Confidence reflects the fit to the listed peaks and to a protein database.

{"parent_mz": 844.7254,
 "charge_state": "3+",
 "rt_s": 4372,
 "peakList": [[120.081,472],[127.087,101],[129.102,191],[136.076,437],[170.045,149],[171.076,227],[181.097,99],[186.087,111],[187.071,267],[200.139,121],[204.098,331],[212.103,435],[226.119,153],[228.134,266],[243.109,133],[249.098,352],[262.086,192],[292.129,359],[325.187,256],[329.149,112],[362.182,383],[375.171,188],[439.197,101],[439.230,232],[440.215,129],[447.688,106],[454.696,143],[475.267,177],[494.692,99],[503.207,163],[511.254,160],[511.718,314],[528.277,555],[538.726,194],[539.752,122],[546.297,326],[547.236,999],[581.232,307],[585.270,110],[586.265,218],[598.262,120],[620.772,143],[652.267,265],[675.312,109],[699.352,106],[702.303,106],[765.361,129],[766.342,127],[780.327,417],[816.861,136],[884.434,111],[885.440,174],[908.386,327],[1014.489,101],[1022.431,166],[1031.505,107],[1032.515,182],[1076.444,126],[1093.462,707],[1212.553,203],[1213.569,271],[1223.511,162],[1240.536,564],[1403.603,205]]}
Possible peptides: {"AQHDEAQQNAFYQVLNM[Oxidation]PNLNA": 0.99}
Molecular formula: C108H162N32O37S | Explained intensity: 68% | Backbone bonds with an ion: 11 of 21 | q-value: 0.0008 | From protein: Immunoglobulin G-binding protein A (spa, P38507) | Residues: 37-58 | Organism: Staphylococcus aureus | Precursor neutral mass: 2531.154 Da | Order not fixed by the main ion series: A1-E5, Q13-N16, P18-L20, N21-A22
Peak identities: 120.081 F immonium, 136.076 Y immonium, 186.087 y2-H2O, 187.071 y2-NH3, 200.139 int. QV-CO, 204.098 y2, 212.103 int. PN, 228.134 int. QV, 243.109 int. QN, 262.086 int. NM[Oxidation], 292.129 int. YQ, 325.187 int. PNL, 375.171 int. LNM[Oxidation], 439.197 int. FYQ, 439.230 int. PNLN, 454.696 b8²⁺, 503.207 b9-NH3²⁺, 511.254 y5-NH3, 511.718 b9²⁺, 528.277 y5, 538.726 b10-NH3²⁺, 547.236 b10²⁺, 581.232 b5, 620.772 b11²⁺, 652.267 b6, 675.312 y6, 702.303 b12²⁺, 780.327 b7, 908.386 b8, 1022.431 b9, 1076.444 b10-NH3, 1093.462 b10, 1223.511 b11-NH3, 1240.536 b11, 1403.603 b12

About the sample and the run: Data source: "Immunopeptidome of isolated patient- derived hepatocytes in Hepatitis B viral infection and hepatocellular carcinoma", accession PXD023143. In terms of species, the sample is from Homo sapiens. Sample conditions: extract: HLA-I bound peptides (immunoprecipitation). Peptides analyzed as is, no protease digest. Peptides were fragmented with HCD and the spectra were recorded on Orbitrap Fusion Lumos.